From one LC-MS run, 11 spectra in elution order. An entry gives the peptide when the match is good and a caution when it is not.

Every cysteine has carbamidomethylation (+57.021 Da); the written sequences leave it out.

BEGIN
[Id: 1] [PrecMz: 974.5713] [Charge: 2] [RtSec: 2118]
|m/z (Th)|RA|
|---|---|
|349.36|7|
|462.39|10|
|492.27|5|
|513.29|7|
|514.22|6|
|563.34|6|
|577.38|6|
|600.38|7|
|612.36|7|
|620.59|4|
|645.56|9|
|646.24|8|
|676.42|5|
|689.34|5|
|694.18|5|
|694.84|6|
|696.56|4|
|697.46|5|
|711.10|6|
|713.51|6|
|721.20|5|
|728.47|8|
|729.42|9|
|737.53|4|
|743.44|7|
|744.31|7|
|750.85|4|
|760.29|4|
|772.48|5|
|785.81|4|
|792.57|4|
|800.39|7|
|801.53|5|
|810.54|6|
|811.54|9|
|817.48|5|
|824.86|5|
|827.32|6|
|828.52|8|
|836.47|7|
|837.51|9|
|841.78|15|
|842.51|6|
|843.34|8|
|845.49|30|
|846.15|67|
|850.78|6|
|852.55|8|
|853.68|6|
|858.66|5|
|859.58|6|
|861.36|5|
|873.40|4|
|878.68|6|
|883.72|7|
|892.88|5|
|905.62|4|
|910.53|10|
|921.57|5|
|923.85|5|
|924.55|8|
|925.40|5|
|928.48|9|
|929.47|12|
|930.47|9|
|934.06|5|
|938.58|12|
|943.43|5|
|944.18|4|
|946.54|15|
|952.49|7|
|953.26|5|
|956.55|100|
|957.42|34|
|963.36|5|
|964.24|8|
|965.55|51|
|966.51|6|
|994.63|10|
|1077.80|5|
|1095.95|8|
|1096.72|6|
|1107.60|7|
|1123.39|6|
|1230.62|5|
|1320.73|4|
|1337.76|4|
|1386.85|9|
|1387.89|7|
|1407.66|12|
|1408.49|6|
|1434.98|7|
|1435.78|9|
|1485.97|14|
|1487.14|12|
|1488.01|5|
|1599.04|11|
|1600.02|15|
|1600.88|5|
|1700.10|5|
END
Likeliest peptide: KEVRPVTIATYQVITTK at M+1 (prob. 99%)
Assigned peaks:
p-18^2: 965.55
y15^2: 845.49
b13: 1485.97
b13+i: 1487.14
b14: 1599.04
b9: 994.63
y4: 462.39
b12: 1386.85
y7: 852.55
y3: 349.36
y13: 1434.98
b12+i: 1387.89
b7: 810.54
b15: 1700.10
b10-18: 1077.80
b8-18: 905.62
y12-17: 1320.73
y12: 1337.76
b7-18: 792.57

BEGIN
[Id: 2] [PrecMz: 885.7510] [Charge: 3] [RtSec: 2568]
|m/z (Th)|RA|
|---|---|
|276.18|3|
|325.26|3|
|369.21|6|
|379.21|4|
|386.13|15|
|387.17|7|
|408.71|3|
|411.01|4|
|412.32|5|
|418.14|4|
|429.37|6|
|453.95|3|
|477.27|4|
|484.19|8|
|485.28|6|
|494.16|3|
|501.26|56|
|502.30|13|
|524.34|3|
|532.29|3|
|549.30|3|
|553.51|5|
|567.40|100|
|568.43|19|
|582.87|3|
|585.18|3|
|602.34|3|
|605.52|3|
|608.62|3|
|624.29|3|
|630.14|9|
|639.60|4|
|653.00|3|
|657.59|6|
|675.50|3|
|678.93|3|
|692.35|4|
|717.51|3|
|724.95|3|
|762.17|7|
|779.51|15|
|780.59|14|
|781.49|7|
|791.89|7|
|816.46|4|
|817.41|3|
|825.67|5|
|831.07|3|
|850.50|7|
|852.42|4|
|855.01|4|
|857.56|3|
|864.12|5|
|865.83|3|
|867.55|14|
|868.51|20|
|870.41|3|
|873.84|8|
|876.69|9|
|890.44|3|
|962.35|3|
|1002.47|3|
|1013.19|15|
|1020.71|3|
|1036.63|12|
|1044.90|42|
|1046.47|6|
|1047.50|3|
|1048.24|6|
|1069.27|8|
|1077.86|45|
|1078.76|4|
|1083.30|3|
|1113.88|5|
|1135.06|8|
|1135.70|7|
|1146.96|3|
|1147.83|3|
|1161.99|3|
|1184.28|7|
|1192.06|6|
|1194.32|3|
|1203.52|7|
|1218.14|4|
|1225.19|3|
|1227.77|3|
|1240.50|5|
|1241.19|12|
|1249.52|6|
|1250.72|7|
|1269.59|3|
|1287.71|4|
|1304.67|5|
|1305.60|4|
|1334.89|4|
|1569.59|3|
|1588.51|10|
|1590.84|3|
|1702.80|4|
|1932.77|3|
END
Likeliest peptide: RNDDEWACVSAWQTRPDGVHVR at M+1 (prob. 99%)
Assigned peaks:
y5: 567.40
b4: 501.26
y18^2: 1077.86
b17^2: 1044.90
y5+i: 568.43
y7: 779.51
b3: 386.13
y17^2: 1013.19
b4+i: 502.30
y9: 1036.63
b5: 630.14
y19^2: 1135.06
b4-17: 484.19
b3-17: 369.21
y21^2: 1249.52
b11: 1304.67
b11+i: 1305.60
b6: 816.46
a5: 602.34
y10^2: 582.87
b7-17: 870.41
b6^2: 408.71
b8^2: 524.34

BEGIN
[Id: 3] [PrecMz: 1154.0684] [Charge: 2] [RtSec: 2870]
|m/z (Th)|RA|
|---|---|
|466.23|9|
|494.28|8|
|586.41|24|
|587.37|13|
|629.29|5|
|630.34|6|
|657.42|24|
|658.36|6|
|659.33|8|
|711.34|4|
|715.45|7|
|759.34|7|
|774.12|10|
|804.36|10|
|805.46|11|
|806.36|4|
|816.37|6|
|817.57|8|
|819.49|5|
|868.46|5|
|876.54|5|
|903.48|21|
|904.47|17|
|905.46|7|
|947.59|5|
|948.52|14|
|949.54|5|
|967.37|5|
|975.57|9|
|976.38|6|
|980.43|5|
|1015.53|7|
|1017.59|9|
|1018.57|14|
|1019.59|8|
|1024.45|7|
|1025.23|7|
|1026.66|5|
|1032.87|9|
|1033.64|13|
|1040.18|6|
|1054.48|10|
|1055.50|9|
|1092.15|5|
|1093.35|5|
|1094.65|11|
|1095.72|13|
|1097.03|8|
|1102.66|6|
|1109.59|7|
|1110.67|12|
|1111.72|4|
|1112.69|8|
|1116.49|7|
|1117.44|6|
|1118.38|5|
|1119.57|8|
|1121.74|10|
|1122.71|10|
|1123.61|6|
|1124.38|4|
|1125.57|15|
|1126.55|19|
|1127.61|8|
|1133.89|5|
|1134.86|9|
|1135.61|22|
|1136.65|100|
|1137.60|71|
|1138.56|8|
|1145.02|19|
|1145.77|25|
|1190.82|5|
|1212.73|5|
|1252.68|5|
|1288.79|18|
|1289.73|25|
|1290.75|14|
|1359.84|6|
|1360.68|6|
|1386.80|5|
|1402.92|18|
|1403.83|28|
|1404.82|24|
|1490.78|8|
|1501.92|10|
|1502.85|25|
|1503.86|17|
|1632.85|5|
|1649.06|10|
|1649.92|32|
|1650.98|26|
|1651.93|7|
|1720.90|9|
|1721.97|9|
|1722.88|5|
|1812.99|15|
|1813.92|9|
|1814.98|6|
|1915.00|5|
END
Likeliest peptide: IENHYFVN[+0.9840]HGFMTEGQLIR at M+1 (prob. 90%)
Assigned peaks:
y14: 1649.92
y12: 1403.83
y14+i: 1650.98
y13: 1502.85
y12+i: 1404.82
y5: 586.41
b5: 657.42
b7: 903.48
y11: 1288.79
y13+i: 1503.86
y15: 1812.99
b8: 1018.57
y9: 1094.65
b6: 804.36
y16^2: 975.57
b14: 1720.90
y17^2: 1032.87
y15+i: 1813.92
b14+i: 1721.97
b8+i: 1019.59
b4: 494.28
b12: 1490.78
y18^2: 1097.03
y6: 715.45
b11: 1359.84
b5+i: 658.36
b11+i: 1360.68
y8: 947.59
b10: 1212.73
y14-17: 1632.85
y12-17: 1386.80

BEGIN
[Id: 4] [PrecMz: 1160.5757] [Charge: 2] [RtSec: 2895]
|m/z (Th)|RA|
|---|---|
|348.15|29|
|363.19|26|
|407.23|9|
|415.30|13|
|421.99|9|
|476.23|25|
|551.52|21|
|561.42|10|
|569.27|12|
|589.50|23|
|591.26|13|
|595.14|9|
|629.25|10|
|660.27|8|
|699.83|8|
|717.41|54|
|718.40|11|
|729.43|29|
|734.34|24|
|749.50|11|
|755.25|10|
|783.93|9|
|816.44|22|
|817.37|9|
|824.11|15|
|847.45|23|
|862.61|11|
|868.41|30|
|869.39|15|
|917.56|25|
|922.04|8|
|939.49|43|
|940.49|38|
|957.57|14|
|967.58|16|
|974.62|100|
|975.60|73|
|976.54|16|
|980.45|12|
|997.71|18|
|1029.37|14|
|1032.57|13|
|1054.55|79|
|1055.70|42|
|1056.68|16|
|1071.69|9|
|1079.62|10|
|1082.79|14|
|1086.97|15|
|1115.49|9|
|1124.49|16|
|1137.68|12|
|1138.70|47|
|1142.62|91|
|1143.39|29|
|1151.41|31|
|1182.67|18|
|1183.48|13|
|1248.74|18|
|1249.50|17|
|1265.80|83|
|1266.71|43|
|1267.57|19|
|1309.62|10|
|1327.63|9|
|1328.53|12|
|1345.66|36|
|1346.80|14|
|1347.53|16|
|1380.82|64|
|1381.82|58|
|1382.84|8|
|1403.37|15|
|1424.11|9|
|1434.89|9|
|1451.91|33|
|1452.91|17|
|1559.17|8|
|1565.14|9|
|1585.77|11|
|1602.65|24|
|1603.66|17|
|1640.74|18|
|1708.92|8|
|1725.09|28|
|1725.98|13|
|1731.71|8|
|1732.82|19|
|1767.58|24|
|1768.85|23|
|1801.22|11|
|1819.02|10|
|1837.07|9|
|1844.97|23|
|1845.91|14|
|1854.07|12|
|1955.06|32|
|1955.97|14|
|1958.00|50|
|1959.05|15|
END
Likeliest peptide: HVETQCLADQYGTVQIISTR at M+1 (prob. 70%); or HVETQCLADQ[+0.9840]YGTVQIISTR (prob. 20%)
A deamidated peptide is hard to tell from a heavier isotope of the unmodified one.
Assigned peaks under the best match:
y9: 974.62
y11: 1265.80
b9: 1054.55
y9+i: 975.60
y12: 1380.82
y12+i: 1381.82
y6: 717.41
b8: 939.49
y11+i: 1266.71
b9+i: 1055.70
b11: 1345.66
y13: 1451.91
p-18^2: 1151.41
b7: 868.41
b3-18: 348.15
y3: 363.19
y8: 917.56
y4: 476.23
b14: 1602.65
y5: 589.50
y7: 816.44
b10: 1182.67
y11-17: 1248.74
y13+i: 1452.91
b14+i: 1603.66
b7+i: 869.39
y9-17: 957.57
b11+i: 1346.80
b10+i: 1183.48
b11-17: 1328.53
y10: 1137.68
y6+i: 718.40
b14-17: 1585.77
b6: 755.25
b11-18: 1327.63
y7+i: 817.37

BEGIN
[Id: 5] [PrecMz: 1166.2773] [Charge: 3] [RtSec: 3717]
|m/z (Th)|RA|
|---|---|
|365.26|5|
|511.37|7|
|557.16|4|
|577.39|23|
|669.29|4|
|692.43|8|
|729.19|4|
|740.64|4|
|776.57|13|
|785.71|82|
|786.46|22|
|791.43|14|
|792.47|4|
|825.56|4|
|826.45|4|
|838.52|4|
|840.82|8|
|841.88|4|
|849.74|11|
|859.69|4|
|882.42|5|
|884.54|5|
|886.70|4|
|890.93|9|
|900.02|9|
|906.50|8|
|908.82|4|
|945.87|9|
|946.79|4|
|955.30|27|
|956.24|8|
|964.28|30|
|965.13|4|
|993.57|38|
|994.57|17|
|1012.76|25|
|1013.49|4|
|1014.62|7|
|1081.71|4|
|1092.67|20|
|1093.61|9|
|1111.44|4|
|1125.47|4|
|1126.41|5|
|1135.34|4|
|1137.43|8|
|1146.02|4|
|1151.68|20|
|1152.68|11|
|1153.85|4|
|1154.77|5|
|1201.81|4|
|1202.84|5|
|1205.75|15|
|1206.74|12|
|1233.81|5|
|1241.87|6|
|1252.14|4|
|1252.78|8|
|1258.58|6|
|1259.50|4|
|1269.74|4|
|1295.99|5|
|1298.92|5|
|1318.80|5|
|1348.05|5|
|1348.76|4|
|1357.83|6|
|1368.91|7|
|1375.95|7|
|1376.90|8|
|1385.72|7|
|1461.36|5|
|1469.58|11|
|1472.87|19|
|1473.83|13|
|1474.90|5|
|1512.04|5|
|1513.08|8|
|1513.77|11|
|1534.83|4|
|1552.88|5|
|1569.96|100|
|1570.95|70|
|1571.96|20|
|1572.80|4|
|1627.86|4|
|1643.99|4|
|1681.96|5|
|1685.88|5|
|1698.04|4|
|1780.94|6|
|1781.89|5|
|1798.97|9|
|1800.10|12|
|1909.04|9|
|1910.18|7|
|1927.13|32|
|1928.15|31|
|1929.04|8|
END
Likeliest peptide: ELASASGADVIHPHGALATQPPGLLVSDVDSTLTR at M+1 (prob. 98%)
Assigned peaks:
y15: 1569.96
y15^2: 785.71
y15+i: 1570.95
y9: 993.57
b20: 1927.13
b20+i: 1928.15
b20^2: 964.28
b21^2: 1012.76
y5: 577.39
b12: 1151.68
y10: 1092.67
y14: 1472.87
y9+i: 994.57
y11: 1205.75
y7: 791.43
y14+i: 1473.83
y11+i: 1206.74
b16: 1513.77
y29^2: 1469.58
b12+i: 1152.68
b18^2 or y16^2: 849.74
b19-18^2 or y17-18^2: 890.93
b20-18: 1909.04
b19 or y17: 1798.97
y10+i: 1093.61
y17^2 or b19^2: 900.02
y8: 906.50
y30^2: 1513.08
y6: 692.43
b11: 1014.62
y13: 1375.95
b14: 1385.72
b20-18+i: 1910.18
y24^2: 1241.87
y26^2: 1348.05
b25^2: 1202.84
y12: 1318.80
y15-17: 1552.88
b27^2: 1295.99
y7+i: 792.47

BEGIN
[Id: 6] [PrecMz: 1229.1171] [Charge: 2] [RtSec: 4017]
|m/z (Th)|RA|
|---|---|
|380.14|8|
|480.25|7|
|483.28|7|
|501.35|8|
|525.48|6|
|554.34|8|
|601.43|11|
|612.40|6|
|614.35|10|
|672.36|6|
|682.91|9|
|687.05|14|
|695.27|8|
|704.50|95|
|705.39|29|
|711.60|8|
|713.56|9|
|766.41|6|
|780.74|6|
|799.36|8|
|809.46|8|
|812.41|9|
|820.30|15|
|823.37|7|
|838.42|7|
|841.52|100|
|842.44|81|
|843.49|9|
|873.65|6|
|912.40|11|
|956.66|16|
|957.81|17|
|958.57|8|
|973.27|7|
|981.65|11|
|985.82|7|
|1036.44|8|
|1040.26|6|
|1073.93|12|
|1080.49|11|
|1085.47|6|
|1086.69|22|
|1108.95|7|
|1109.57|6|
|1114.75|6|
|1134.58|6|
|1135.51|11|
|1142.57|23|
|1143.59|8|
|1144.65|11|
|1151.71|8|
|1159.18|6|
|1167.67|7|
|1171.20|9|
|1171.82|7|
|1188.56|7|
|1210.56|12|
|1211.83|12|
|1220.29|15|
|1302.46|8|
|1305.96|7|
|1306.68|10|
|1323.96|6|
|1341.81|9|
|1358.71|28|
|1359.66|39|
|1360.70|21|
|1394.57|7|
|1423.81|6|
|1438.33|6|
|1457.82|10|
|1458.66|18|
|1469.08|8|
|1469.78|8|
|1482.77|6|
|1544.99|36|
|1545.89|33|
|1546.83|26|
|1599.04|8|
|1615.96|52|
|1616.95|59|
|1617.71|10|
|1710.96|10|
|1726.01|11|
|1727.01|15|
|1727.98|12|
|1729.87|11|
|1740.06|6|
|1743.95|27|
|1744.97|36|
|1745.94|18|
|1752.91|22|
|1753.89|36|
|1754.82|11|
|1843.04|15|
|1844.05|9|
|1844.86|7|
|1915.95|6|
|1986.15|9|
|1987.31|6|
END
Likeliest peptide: IGDVSAAVQASVESWDHPYGIVR at M+1 (prob. 99%)
Assigned peaks:
y7 or b9: 841.52
y6: 704.50
y14+i: 1616.95
y14: 1615.96
y13: 1544.99
y15+i: 1744.97
y13+i: 1545.89
y6+i: 705.39
y11: 1358.71
y15: 1743.95
y9: 1142.57
b17: 1752.91
y17^2: 957.81
y8: 956.66
y16: 1843.04
y15-18: 1726.01
b11-18: 981.65
b7: 614.35
y12: 1457.82
b8: 713.56
y16+i: 1844.05
y11-17: 1341.81
y9+i: 1143.59
b6-18: 525.48
b15-18: 1482.77

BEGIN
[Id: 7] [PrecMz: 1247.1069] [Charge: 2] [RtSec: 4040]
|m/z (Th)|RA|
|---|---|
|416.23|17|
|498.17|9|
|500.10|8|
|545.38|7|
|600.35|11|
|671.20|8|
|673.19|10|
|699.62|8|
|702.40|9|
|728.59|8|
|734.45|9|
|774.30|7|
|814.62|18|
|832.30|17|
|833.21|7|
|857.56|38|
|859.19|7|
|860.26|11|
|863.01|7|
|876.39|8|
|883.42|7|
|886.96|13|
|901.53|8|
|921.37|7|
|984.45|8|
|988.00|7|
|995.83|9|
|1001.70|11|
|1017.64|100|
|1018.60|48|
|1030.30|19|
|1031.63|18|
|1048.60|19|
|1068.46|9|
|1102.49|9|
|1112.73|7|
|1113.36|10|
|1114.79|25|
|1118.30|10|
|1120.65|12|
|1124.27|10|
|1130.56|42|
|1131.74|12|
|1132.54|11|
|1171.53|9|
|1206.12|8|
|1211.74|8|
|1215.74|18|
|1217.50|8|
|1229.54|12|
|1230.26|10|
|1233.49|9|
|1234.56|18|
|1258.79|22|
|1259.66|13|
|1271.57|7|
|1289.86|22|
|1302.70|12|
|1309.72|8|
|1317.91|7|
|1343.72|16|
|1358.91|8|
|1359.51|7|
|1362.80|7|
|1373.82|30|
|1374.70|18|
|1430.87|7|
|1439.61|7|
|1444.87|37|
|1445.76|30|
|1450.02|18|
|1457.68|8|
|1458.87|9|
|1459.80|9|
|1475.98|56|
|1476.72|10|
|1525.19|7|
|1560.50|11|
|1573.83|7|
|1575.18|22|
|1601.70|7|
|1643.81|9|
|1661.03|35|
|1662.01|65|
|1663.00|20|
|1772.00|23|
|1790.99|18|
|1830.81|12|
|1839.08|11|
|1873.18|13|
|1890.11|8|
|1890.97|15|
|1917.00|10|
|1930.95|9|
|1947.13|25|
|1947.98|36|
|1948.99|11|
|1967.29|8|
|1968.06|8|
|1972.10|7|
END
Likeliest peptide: VM[+15.9949]VEAGTQSEADQICEQLAGIVK at M+1 (prob. 90%); or VM[+15.9949]VEAGTQSEADQ[+0.9840]ICEQLAGIVK (prob. 5%)
A deamidated peptide is hard to tell from a heavier isotope of the unmodified one.
Assigned peaks under the best match:
y9: 1017.64
y9+i: 1018.60
y10: 1130.56
y8: 857.56
y13: 1444.87
y18+i: 1947.98
y15: 1661.03
y12: 1373.82
y13+i: 1445.76
y18: 1947.13
y16-17: 1772.00
y11: 1258.79
b10: 1048.60
b12: 1234.56
y12+i: 1374.70
b10-17: 1031.63
y11+i: 1259.66
y10+i: 1131.74
b11-17: 1102.49
b12-17: 1217.50
b14-18: 1457.68
y7: 728.59
y17: 1890.11
b9-18: 901.53
y10-18: 1112.73
y14: 1573.83
b13: 1362.80

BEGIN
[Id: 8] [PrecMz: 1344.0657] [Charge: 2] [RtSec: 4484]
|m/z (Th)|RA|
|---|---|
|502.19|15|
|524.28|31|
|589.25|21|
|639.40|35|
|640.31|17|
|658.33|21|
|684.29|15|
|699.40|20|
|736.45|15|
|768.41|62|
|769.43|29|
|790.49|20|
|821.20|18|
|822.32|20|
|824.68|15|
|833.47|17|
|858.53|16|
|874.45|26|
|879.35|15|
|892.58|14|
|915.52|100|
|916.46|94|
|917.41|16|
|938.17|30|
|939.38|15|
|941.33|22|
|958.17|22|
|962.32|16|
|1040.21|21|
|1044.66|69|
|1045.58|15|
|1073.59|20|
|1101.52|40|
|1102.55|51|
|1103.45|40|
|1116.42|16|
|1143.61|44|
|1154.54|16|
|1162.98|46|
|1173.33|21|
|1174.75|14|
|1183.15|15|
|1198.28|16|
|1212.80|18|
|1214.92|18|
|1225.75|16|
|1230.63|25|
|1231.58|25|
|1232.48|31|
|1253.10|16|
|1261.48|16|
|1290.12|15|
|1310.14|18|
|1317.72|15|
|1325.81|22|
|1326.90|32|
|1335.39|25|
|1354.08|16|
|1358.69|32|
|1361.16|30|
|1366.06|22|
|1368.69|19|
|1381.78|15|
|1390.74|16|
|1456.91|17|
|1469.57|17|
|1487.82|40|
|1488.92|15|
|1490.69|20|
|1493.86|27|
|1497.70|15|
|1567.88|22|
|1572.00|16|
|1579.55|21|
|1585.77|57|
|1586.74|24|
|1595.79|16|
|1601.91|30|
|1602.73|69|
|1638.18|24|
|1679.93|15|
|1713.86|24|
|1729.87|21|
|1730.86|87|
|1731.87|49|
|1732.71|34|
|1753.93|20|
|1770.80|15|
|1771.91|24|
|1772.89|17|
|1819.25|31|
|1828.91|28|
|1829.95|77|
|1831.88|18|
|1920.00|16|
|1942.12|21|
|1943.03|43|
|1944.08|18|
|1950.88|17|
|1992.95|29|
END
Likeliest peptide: EQGYESYVQDQ[+0.9840]QEWFEDYWR at M+1 (prob. 80%); or EQGYESYVQDQQ[+0.9840]EWFEDYWR at M+1 (prob. 5%)
Assigned peaks under the best match:
y6: 915.52
y12: 1730.86
y13: 1829.95
y11: 1602.73
y5: 768.41
b13: 1585.77
y12+i: 1731.87
y10: 1487.82
y7: 1101.52
y4: 639.40
y9: 1358.69
y3: 524.28
y5+i: 769.43
y14: 1992.95
y8: 1230.63
b13+i: 1586.74
b14: 1771.91
b5-18: 589.25
b14+i: 1772.89
y4+i: 640.31
y10+i: 1488.92

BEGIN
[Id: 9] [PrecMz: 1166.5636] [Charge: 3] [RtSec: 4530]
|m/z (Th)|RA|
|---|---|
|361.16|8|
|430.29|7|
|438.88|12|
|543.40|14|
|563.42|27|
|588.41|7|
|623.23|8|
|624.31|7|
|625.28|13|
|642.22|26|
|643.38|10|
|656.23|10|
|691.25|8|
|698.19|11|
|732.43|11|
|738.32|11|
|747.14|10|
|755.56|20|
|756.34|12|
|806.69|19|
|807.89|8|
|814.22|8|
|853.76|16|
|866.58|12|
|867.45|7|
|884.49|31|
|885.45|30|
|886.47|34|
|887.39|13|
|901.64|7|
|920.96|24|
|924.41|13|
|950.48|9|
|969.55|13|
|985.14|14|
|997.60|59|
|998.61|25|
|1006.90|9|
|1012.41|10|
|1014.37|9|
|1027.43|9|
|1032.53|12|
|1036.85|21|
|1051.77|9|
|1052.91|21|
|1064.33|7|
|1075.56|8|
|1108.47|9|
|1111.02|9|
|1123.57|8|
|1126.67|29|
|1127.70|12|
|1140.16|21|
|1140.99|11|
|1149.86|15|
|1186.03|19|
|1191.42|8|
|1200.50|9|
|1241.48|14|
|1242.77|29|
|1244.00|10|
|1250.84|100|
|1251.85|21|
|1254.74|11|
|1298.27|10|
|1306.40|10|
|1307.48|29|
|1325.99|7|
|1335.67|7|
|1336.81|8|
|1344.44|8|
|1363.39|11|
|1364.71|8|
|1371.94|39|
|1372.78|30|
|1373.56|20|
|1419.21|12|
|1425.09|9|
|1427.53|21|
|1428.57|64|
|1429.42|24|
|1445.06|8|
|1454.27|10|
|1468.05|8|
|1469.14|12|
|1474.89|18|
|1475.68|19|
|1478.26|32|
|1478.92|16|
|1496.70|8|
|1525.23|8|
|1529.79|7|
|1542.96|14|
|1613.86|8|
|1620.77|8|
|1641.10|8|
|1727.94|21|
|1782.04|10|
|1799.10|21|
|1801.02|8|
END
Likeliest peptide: ADQVEVIEIEDWTQAASHPDVNYPLIAMEGR at M+1 (prob. 45%); or ADQVEVIEIEDWTQAASHPDVN[+0.9840]YPLIAMEGR (prob. 35%); or ADQVEVIEIEDWTQ[+0.9840]AASHPDVNYPLIAMEGR (prob. 15%)
A deamidated peptide is hard to tell from a heavier isotope of the unmodified one.
Assigned peaks under the best match:
y22^2: 1250.84
y25^2: 1428.57
b9: 997.60
y24^2: 1371.94
y8: 886.47
b8: 884.49
y23^2: 1307.48
b10: 1126.67
y5: 563.42
b6: 642.22
b9+i: 998.61
y17^2: 920.96
b16: 1799.10
b15: 1727.94
b7: 755.56
y14^2: 806.69
y21^2: 1186.03
y13: 1474.89
b5: 543.40
y18^2: 985.14
b6-17: 625.28
y8+i: 887.39
b10+i: 1127.70
y9-17: 1032.53
b8-18: 866.58
b23^2: 1306.40
b6+i: 643.38
b18^2: 1012.41
b19-18^2: 1051.77
y3: 361.16
b26^2: 1468.05

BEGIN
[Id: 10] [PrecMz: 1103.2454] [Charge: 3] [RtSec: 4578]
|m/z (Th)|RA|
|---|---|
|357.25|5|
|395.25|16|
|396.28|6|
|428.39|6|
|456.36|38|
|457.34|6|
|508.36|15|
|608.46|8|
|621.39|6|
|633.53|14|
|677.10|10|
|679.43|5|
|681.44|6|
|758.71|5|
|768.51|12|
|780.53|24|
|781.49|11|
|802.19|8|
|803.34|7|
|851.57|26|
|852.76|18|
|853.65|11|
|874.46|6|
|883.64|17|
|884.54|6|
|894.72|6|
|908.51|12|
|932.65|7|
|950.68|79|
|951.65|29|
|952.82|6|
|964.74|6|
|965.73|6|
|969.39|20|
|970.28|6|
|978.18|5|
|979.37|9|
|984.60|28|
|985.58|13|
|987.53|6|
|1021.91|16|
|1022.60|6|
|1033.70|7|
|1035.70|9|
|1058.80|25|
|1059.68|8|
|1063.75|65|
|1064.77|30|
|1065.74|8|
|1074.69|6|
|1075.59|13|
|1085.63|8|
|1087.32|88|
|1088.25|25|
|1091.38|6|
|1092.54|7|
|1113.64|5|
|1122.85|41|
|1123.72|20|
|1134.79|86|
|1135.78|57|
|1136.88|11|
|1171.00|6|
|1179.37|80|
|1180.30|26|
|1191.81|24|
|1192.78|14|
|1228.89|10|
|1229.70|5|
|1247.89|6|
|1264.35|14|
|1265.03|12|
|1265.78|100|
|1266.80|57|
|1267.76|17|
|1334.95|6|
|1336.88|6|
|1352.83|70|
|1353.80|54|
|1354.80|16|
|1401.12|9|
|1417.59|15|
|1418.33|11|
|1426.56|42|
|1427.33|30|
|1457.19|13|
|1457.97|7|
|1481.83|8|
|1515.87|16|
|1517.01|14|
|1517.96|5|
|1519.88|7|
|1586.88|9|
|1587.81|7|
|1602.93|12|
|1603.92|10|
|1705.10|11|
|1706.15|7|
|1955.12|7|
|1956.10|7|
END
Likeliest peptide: LSGVVPQVAVIAGPCAGGASYSPALTDFIIM[+15.9949]TK at M+1 (prob. 99%)
Assigned peaks:
y11: 1265.78
y21^2: 1087.32
b12: 1134.79
y23^2: 1179.37
b10: 950.68
y12: 1352.83
b11: 1063.75
y11+i: 1266.80
b12+i: 1135.78
y12+i: 1353.80
y28^2: 1426.56
y22^2: 1122.85
b5: 456.36
b11+i: 1064.77
b10+i: 951.65
y8: 984.60
b9: 851.57
y20^2: 1058.80
b13: 1191.81
b8: 780.53
y7: 883.64
y3: 395.25
y13: 1515.87
b22^2: 1021.91
y4: 508.36
y11^2: 633.53
y25^2: 1264.35
b13+i: 1192.78
y13+i: 1517.01
b30^2: 1457.19
y8+i: 985.58
y14: 1602.93
y6: 768.51
b19: 1705.10
b8+i: 781.49
y14+i: 1603.92
y24^2: 1228.89
y12^2: 677.10
a11: 1035.70
y14^2: 802.19
b19+i: 1706.15
b16: 1519.88
b21+i: 1956.10
b10-18: 932.65
b21: 1955.12
y7+i: 884.54
y5: 621.39
b5+i: 457.34
a5: 428.39
y3+i: 396.28
b7: 681.44
y17^2: 894.72
b4: 357.25
b21^2: 978.18
y22-18^2: 1113.64
y13^2: 758.71

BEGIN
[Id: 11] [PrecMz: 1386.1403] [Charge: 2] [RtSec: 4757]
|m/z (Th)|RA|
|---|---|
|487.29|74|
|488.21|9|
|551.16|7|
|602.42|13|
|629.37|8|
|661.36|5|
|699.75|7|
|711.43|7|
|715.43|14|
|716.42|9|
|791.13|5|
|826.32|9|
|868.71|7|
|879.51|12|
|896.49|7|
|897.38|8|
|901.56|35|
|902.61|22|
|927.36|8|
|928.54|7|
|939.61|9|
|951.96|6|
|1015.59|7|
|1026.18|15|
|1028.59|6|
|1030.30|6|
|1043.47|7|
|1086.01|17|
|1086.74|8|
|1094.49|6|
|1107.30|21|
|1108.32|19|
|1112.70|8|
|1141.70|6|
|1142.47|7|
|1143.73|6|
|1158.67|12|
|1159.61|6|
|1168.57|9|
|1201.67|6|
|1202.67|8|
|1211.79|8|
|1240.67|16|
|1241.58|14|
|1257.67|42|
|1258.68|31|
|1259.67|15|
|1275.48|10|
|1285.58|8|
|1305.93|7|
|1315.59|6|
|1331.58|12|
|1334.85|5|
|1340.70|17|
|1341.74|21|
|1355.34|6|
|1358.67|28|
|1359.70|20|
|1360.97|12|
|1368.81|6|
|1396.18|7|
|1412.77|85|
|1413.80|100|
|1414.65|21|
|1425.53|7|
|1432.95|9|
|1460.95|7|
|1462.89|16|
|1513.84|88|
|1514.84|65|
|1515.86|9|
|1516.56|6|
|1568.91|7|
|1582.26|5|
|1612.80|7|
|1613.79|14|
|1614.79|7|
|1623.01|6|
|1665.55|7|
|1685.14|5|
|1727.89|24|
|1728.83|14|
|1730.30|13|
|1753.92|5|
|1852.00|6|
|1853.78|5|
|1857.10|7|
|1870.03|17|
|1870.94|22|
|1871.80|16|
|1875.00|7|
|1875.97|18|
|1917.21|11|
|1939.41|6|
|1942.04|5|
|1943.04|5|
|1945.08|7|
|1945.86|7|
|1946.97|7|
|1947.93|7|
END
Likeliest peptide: NVDAFYDAFDVTPDDALWLDPSQR at M+1 (prob. 80%); or N[+0.9840]VDAFYDAFDVTPDDALWLDPSQR (prob. 15%)
A deamidated peptide is hard to tell from a heavier isotope of the unmodified one.
Assigned peaks under the best match:
y13: 1513.84
y12: 1412.77
y4: 487.29
y13+i: 1514.84
b11: 1257.67
y7: 901.56
b11+i: 1258.68
b12: 1358.67
y15: 1727.89
b17+i: 1870.94
y7+i: 902.61
b12-17: 1341.74
b12+i: 1359.70
b12-18: 1340.70
b17: 1870.03
b11-17: 1240.67
b11-17+i: 1241.58
y6: 715.43
y15+i: 1728.83
y5: 602.42
b8-17: 879.51
b10: 1158.67
y4+i: 488.21
y19^2: 1112.70
y16-18: 1857.10
b8: 896.49
y14: 1612.80
b9: 1043.47
a9: 1015.59
y16: 1875.00
y11: 1315.59
b10+i: 1159.61
b17-18: 1852.00

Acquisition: The analysed material came from Cutibacterium granulosum DSM 20700. The proteins had been digested by trypsin. MS instrument: Orbitrap Fusion Lumos | fragmentation: CID. Fragment tolerance: 0.5 m/z.